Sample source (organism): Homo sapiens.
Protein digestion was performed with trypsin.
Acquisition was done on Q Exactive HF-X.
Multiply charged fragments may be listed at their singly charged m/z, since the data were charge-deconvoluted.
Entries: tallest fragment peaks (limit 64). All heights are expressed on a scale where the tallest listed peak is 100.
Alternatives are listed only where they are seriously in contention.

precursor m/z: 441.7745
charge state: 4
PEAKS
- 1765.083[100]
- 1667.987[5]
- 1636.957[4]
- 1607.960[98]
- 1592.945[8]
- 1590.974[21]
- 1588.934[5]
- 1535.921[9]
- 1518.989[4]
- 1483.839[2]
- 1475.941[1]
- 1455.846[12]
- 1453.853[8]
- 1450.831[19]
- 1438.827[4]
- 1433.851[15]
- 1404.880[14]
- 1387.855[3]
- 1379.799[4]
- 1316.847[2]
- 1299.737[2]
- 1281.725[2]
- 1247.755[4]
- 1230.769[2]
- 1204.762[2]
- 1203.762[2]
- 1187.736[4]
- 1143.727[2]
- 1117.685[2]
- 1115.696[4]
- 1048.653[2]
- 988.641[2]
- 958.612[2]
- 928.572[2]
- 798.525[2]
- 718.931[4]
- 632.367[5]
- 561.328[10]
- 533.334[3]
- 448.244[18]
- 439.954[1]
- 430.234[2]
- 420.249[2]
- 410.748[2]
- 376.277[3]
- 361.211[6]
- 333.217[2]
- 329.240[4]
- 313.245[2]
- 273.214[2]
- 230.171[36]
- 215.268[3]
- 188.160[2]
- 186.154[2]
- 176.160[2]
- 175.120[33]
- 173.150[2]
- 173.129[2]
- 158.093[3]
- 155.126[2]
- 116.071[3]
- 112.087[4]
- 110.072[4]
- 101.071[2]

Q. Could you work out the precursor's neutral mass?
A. (m/z − 1.00728) × 4 = 1763.069 Da.

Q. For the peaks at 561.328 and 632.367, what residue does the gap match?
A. Between the peaks lies a gap of 71.039, matching alanine (A), for which the residue mass is 71.037.

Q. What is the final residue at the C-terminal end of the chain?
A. R (arginine).

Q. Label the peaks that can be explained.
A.
| m/z | ion |
|---|---|
| 175.120 | y1 |
| 1203.762 | y6 |
| 1316.847 | y7 |
| 361.211 | b1 |
| 448.244 | b2 |
| 561.328 | b3 |
| 632.367 | b4 |
| 1117.685 | b6 |
| 158.093 | y1-NH3 |
| 1115.696 | y5-NH3 |
| 430.234 | b2-H2O |
| 333.217 | a1 |
| 420.249 | a2 |
| 533.334 | a3 |
| 101.071 | imm Q |
| 112.087 | imm R-NH3 |
| 230.171 | intact tag |
| 1204.762 | y6 13C |

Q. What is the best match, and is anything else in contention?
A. (tmt)-MSLAQK(tmt)K(tmt)DR
Est. probability: 0.99

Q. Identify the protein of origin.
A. Large ribosomal subunit protein uL18 (RPL5, P46777), residues 271 to 279.

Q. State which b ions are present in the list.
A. b1, b2, b3, b4 and b6.

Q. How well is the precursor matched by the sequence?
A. The calculated m/z is 441.7747, so the error is -0.4 ppm.

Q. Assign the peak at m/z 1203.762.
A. The signal at m/z 1203.762 corresponds to y6, namely the last 6 residues (AQKKDR), charge 1+.